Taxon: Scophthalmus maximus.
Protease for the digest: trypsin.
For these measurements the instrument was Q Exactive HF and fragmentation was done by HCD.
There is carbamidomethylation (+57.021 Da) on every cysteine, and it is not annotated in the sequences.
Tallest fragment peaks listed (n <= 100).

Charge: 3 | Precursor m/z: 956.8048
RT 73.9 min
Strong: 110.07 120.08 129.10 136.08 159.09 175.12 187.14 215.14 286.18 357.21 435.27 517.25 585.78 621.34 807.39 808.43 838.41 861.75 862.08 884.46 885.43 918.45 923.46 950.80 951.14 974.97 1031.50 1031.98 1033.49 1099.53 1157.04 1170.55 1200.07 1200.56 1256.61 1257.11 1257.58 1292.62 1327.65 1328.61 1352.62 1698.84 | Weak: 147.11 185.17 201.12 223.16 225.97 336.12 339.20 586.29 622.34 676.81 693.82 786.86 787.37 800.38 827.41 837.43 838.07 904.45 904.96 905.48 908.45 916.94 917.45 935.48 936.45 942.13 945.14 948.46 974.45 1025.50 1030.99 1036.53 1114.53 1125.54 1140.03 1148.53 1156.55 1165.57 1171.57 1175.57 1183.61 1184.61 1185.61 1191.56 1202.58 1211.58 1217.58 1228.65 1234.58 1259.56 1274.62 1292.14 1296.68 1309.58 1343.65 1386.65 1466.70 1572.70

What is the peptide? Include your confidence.
TLAALSNHLDFLWTDHPEADADLFR
Probability: 99%

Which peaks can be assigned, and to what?
175.12 [y1 +R], 435.27 [y3 +LF], 621.34 [y5 +AD], 807.39 [y7 +AD], 936.45 [y8 +E], 1033.49 [y9 +P], 517.25 [y9^2+], 1170.55 [y10 +H], 585.78 [y10^2+], 1386.65 [y12 +TD], 693.82 [y12^2+], 1572.70 [y13 +W], 786.86 [y13^2+], 916.94 [y15^2+ +FL], 974.45 [y16^2+ +D], 1030.99 [y17^2+ +L], 1099.53 [y18^2+ +H], 1156.55 [y19^2+ +N], 1200.07 [y20^2+ +S], 1256.61 [y21^2+ +L], 1292.14 [y22^2+ +A], 861.75 [y22^3+], 1327.65 [y23^2+ +A], 885.43 [y23^3+], 215.14 [b2 +TL], 286.18 [b3 +A], 357.21 [b4 +A], 808.43 [b8], 1036.53 [b10 +LD], 1183.61 [b11 +F], 1296.68 [b12 +L], 1698.84 [b15 +WTD], 918.45 [b16^2+ +H], 1031.50 [b18^2+ +PE], 1217.58 [b22^2+], 1191.56 [y20-NH3^2+], 339.20 [b4-H2O], 187.14 [a2], 950.80 [precursor-H2O^3+], 951.14 [precursor-NH3^3+], 201.12 [int(LS)], 110.07 [H immonium], 120.08 [F immonium], 159.09 [W immonium], 917.45 [y15^2+ iso1], 1157.04 [y19^2+ iso1], 1184.61 [b11 iso1], 1185.61 [b11 iso2], 1200.56 [y20^2+ iso1], 1257.11 [y21^2+ iso1]